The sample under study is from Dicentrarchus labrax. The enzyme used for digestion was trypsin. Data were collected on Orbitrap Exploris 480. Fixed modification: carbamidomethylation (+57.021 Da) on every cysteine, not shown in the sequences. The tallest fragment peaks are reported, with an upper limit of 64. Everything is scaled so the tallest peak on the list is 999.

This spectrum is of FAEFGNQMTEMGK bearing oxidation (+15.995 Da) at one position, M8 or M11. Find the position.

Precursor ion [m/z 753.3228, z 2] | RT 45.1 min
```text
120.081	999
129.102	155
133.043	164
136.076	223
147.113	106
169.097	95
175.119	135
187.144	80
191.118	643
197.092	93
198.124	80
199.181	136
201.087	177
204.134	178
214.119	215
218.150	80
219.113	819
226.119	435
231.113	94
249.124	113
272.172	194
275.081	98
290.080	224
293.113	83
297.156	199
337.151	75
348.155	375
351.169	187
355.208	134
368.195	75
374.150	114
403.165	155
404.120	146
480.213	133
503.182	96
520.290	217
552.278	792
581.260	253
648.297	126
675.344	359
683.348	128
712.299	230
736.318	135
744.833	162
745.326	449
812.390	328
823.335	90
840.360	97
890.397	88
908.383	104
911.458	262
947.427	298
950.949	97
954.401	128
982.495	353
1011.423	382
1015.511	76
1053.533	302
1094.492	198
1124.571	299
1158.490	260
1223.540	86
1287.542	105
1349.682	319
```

y3 at 351.169, y4 at 480.213 and y5 at 581.260 can be explained by M11 but not by M8. Modified at M11: FAEFGNQMTEM(ox)GK.

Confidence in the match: high, 99%
Peak labels: [(147.113, "y1"), (204.134, "y2"), (351.169, "y3"), (480.213, "y4"), (581.260, "y5"), (712.299, "y6"), (840.360, "y7"), (954.401, "y8"), (1011.423, "y9"), (1158.490, "y10"), (1287.542, "y11"), (219.113, "b2"), (348.155, "b3"), (129.102, "y1-H2O"), (648.297, "y6-CH4SO"), (823.335, "y7-NH3"), (947.427, "y9-CH4SO"), (1094.492, "y10-CH4SO"), (1223.540, "y11-CH4SO"), (191.118, "a2"), (374.150, "internal NQM"), (120.081, "immonium F")]